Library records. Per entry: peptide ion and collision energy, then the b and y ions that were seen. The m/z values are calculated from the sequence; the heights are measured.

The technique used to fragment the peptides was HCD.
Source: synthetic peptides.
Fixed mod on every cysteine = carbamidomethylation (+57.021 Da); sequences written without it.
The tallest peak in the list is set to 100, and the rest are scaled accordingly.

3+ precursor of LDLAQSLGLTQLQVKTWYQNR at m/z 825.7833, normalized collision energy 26
867.968; 100 "y14^2"
968.026; 84 "y16^2"
1032.055; 54 "y17^2"
924.510; 42 "y15^2"
1067.574; 38 "y18^2"
342.202; 35 "b3"
229.118; 24 "b2"
782.915; 23 "y12^2"
413.239; 16 "b4"
867.411; 13 "y6"
839.457; 13 "y13^2"
995.506; 12 "y7"
541.298; 9 "b5"
766.363; 8 "y5"
580.284; 7 "y4"
1094.574; 7 "y8"
1124.116; 7 "y19^2"
628.330; 7 "b6"
732.391; 6 "y11^2"
1222.633; 6 "y9"
1181.629; 6 "y20^2"
668.362; 5 "y10^2"
1335.717; 4 "y10"
741.414; 4 "b7"
417.220; 3 "y3"
611.820; 3 "y9^2"
498.257; 2 "y7^2"
175.119; 2 "y1"
1564.823; 2 "y12"
1463.775; 2 "y11"
798.436; 2 "b8"
289.162; 2 "y2"
547.791; 2 "y8^2"
911.520; 1 "b9"
1734.929; 1 "y14"

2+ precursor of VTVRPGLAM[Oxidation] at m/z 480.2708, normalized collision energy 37
166.053; 100 "y1"
860.466; 26 "y8"
237.090; 25 "y2"
759.418; 23 "y7"
794.488; 22 "b8"
723.451; 21 "b7"
456.293; 16 "b4"
201.123; 14 "b2"
610.367; 11 "b6"
504.249; 10 "y5"
660.350; 8 "y6"

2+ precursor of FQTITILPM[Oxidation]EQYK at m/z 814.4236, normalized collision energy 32
811.365; 100 "y6"
276.134; 80 "b2"
377.182; 38 "b3"
924.450; 36 "y7"
1138.581; 26 "y9"
1037.534; 13 "y8"
1352.713; 11 "y11"
567.277; 10 "y4"
1251.665; 7 "y10"
310.176; 5 "y2"
714.313; 4 "y5"
147.113; 3 "y1"
438.235; 3 "y3"
490.266; 3 "b4"
591.314; 2 "b5"
704.398; 1 "b6"

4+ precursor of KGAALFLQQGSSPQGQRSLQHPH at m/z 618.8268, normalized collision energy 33
588.350; 100 "b6"
253.130; 100 "y2"
758.374; 66 "y14^2"
701.434; 47 "b7"
642.831; 39 "y11^2"
441.282; 34 "b5"
822.404; 24 "y15^2"
156.077; 24 "y1"
110.071; 21 "immonium H"
686.347; 16 "y12^2"
729.863; 16 "y13^2"
829.493; 15 "b8"
428.890; 11 "y11^3"
351.221; 9 "b7^2"
530.276; 7 "y9^2"
328.198; 7 "b4"
390.188; 6 "y3"
415.250; 4 "b8^2"
886.433; 4 "y16^2"
594.305; 4 "y10^2"
257.161; 4 "b3"
507.790; 3 "b10^2"
479.279; 3 "b9^2"
457.901; 2 "y12^3"
294.679; 2 "b6^2"
518.247; 2 "y4"
1059.544; 1 "y9"
735.889; 1 "b15^2"
437.736; 1 "y7^2"
874.464; 1 "y7"
957.552; 1 "b9"
551.306; 1 "b11^2"
501.765; 1 "y8^2"
186.124; 1 "b2"

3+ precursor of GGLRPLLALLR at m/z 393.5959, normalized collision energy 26
472.324; 100 "y4"
594.372; 71 "b6"
401.287; 44 "y3"
288.203; 28 "y2"
707.456; 26 "b7"
532.869; 19 "y9^2"
585.408; 18 "y5"
175.119; 16 "y1"
476.327; 11 "y8^2"
241.148; 11 "b5^2"
778.493; 11 "b8"
384.235; 11 "b4"
354.232; 10 "b7^2"
297.690; 9 "b6^2"
201.147; 4 "y3^2"
389.750; 3 "b8^2"
236.666; 3 "y4^2"
115.050; 3 "b2"
561.380; 2 "y10^2"
795.545; 2 "y7"
481.288; 2 "b5"
192.621; 1 "b4^2"
698.492; 1 "y6"
293.208; 1 "y5^2"

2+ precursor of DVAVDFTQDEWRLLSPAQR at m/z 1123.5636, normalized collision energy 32
873.950; 100 "y14^2"
1066.050; 84 "y18^2"
628.349; 53 "y10^2"
286.140; 26 "b3"
563.828; 24 "y9^2"
175.119; 24 "y1"
1255.691; 11 "y10"
784.468; 10 "y7"
1126.648; 10 "y9"
471.267; 10 "y4"
1775.860; 8 "b15"

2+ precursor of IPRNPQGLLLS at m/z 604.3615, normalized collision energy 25
495.298; 100 "b9^2"
438.756; 86 "b8^2"
989.589; 61 "b9"
876.505; 53 "b8"
551.840; 28 "b10^2"
219.134; 26 "y2"
382.214; 18 "b7^2"
763.421; 17 "b7"
706.399; 11 "b6"
547.819; 10 "y10^2"
332.218; 5 "y3"
1094.632; 4 "y10"
727.435; 2 "y7"
367.245; 2 "b3"
997.579; 2 "y9"
1102.673; 1 "b10"
211.144; 1 "b2"
353.703; 1 "b6^2"
445.302; 1 "y4"
578.341; 1 "b5"
502.324; 1 "y5"
841.478; 1 "y8"

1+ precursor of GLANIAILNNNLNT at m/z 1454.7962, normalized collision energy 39
242.150; 100 "b3"
356.193; 95 "b4"
469.277; 82 "b5"
540.314; 77 "b6"
171.113; 71 "b2"
653.398; 21 "b7"

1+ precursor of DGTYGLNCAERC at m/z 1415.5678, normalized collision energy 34
1300.541; 100 "y11"
335.150; 32 "y2"
1237.527; 13 "b11"
695.260; 8 "y5"
535.229; 8 "y4"
494.188; 6 "b5"
809.303; 5 "y6"
979.408; 5 "y8"
1142.472; 4 "y9"
881.346; 4 "b8"
607.272; 4 "b6"
274.103; 4 "b3"
179.048; 3 "y1"
464.192; 3 "y3"
721.315; 3 "b7"
922.387; 3 "y7"
1243.519; 2 "y10"
1081.426; 2 "b10"
952.383; 1 "b9"

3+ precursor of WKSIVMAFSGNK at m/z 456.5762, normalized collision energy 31
405.209; 100 "y4"
623.315; 99 "y6"
552.278; 95 "y5"
754.355; 44 "y7"
318.177; 33 "y3"
614.366; 32 "b5"
147.113; 17 "y1"
261.156; 16 "y2"
515.298; 16 "b4"
745.407; 11 "b6"
315.182; 11 "b2"
276.642; 9 "y5^2"
816.444; 9 "b7"
402.214; 7 "b3"
554.286; 3 "b10^2"
853.424; 2 "y8"
966.508; 2 "y9"
591.321; 2 "y11^2"
307.687; 2 "b5^2"